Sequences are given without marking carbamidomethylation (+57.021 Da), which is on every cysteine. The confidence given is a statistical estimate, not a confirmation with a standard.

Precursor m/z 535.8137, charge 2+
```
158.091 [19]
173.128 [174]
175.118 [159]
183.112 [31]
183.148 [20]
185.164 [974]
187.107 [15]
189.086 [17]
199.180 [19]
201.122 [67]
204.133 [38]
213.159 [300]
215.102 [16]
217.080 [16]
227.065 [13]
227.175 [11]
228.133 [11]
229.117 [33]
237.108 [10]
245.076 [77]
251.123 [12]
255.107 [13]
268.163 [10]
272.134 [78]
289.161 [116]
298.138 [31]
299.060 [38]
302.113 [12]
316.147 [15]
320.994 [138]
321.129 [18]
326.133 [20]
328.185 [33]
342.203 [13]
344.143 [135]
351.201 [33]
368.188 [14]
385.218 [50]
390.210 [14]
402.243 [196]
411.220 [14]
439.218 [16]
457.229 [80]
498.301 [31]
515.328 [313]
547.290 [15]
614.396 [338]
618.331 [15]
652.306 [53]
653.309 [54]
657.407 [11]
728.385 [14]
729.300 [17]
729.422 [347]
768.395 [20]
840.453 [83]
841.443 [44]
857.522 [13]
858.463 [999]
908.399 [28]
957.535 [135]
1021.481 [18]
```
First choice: LVEDVLLNR
Match confidence: 99%
Calculated mass: 1069.6132 Da
Matched intensity: 84%
Cleavages seen: 8 of 8
Neutral mass: 1069.613 Da
Termini: one end was not made by the enzyme
Peak identities: 858.46 (y7); 185.16 (a2); 729.42 (y6); 614.40 (y5); 515.33 (y4); 213.16 (b2); 402.24 (y3); 175.12 (y1); 344.14 (internal-VED); 957.54 (y8); 289.16 (y2); 840.45 (y7-H2O); 457.23 (b4); 272.13 (y2-NH3); 245.08 (internal-ED); 201.12 (internal-VE-CO); 385.22 (y3-NH3); 841.44 (y7-NH3); 229.12 (internal-VE); 328.19 (internal-DVL); 498.30 (y4-NH3); 326.13 (internal-VED-H2O); 199.18 (internal-LL-CO); 158.09 (y1-NH3); 217.08 (internal-ED-CO); 215.10 (internal-DV); 439.22 (b4-H2O); 187.11 (internal-DV-CO); 227.07 (internal-ED-H2O); 342.20 (b3); 227.18 (internal-LL); 228.13 (internal-LN)

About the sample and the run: The sample originates from Nitrospira marina Nb-295. Conditions of this sample: strain: Nb-295; material: cells. Peptides were produced with trypsin as the protease. Acquired on Q Exactive.